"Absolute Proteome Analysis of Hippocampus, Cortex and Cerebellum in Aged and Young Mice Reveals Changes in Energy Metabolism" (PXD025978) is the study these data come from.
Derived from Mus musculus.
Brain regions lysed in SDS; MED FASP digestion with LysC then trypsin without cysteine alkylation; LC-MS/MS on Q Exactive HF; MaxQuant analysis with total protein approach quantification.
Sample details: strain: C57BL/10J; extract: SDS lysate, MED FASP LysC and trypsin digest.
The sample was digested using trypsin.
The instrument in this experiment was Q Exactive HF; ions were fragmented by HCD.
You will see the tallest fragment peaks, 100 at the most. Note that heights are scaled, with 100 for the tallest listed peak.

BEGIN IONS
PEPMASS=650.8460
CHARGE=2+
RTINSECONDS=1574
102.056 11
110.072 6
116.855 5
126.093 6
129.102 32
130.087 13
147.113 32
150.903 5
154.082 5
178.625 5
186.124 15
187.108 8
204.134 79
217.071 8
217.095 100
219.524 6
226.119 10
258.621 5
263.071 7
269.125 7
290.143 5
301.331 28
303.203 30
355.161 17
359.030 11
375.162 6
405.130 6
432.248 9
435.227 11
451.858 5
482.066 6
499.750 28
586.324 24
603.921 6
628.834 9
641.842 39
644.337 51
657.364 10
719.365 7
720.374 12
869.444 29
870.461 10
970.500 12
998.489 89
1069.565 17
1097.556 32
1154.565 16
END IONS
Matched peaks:
147.113 y1 +K
204.134 y2 +G
303.203 y3 +V
432.248 y4 +E
657.364 y6 +PQ
586.324 y11^2+
644.337 b6
869.444 b8 +PQ
435.227 b8^2+
998.489 b9 +E
499.750 b9^2+
1097.556 b10 +V
1154.565 b11 +G
129.102 y1-H2O
130.087 y1-NH3
186.124 y2-H2O
187.108 y2-NH3
269.125 b2-NH3
102.056 a1
970.500 a9
1069.565 a10
641.842 precursor-H2O^2+
226.119 internal PQ
355.161 internal PQE
ID: ERLSASPQEVGK (prob. 99%)
Modifications: none; Chemical formula: C54H93N17O20; Precursor mass error: -0.6 ppm; Bonds covered: 6 of 11; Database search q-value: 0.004; Protein match: Reticulon-4 (Rtn4, Q99P72); Species: Mus musculus; Stretches of unproven order: R2-S6, P7-Q8